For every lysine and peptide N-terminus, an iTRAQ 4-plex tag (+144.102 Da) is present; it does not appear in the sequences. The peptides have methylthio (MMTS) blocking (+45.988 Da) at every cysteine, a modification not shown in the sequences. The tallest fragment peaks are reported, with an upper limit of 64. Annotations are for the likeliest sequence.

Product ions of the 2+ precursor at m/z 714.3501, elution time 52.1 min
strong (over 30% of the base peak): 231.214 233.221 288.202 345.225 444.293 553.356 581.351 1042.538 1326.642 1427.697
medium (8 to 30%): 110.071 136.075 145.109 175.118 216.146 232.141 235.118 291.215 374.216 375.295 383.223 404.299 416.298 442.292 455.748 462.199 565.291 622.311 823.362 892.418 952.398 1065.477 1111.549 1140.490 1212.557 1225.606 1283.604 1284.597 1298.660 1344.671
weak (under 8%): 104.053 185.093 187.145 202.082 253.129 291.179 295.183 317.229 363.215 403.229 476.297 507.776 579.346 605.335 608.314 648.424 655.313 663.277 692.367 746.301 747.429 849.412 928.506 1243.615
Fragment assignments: 175.118 y1, 288.202 y2, 403.229 y3, 823.362 y7, 952.398 y8, 1065.477 y9, 1212.557 y10, 216.146 b1, 363.215 b2, 476.297 b3, 605.335 b4, 692.367 b5, 1140.490 b9, 892.418 b7-H2O, 1427.697 precursor, 104.053 immonium M, 145.109 cleaved tag
Possible sequences: {"AFLESMSDDLR": "99%"}
Mods: only the fixed ones
Calculated monoisotopic mass: 1426.6884 Da
Precursor error: -1.9 ppm
Share of listed intensity explained: 26%
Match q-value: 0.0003
Neutral mass: 1426.686 Da

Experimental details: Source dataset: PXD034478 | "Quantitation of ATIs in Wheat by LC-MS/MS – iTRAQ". The study covers Triticum aestivum and Triticum turgidum subsp. durum. Amylase/trypsin inhibitors (ATIs) were silenced in common wheat (Bobwhite, by RNAi) and durum wheat (Svevo, by CRISPR-Cas9 editing), and controls and silenced lines were compared by several LC-MS/MS quantitation approaches. In this iTRAQ dataset each durum or common wheat repetition combined the control cultivar (two channels) and one silenced line (two channels) in a 4-plex, fractionated into 12 high-pH fractions. Conditions of this sample: material: wholemeal flour (grain); extract: total extractable protein (50% 1-propanol, Tris-HCl, DTT), tryptic peptides; itraq mix: control cultivar (114, 116) and ATI-silenced line (115, 117). Proteins were digested with trypsin. The instrument was Q Exactive HF.